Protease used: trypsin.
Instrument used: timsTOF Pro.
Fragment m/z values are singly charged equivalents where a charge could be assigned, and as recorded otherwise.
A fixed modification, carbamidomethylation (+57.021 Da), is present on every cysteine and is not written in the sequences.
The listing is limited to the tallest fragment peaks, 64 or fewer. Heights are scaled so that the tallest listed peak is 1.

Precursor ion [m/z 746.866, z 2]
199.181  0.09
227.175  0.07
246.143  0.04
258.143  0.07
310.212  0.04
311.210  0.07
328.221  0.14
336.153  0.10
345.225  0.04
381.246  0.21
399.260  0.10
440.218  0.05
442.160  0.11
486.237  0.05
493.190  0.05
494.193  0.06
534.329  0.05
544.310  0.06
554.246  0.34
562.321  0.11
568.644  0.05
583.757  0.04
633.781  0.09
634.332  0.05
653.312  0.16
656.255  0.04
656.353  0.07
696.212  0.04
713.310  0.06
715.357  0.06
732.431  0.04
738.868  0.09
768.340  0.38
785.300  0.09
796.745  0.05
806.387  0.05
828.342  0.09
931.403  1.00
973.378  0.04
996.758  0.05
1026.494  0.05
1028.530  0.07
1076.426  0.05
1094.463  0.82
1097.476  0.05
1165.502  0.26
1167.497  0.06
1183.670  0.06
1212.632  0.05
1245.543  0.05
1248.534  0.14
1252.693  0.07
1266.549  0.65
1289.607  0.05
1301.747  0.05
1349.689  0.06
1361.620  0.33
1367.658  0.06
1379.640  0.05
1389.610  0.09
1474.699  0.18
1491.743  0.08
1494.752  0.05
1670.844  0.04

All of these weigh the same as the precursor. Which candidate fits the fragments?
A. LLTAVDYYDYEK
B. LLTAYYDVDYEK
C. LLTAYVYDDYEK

B; LLTAYYDVDYEK.

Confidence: confident
Peak identities: 199.181 a2+, 227.175 b2+, 258.143 y2-H2O+, 310.212 b3-H2O+, 328.221 b3+, 336.153 internal TAY, 381.246 b4-H2O+, 399.260 b4+, 442.160 internal YYD, 493.190 internal YDVD, 534.329 a5+, 544.310 b5-H2O+, 554.246 y4+, 562.321 b5+, 633.781 y10++, 653.312 y5+, 768.340 y6+, 931.403 y7+, 1094.463 y8+, 1165.502 y9+, 1248.534 y10-H2O+, 1266.549 y10+, 1361.620 y11-H2O+, 1379.640 y11+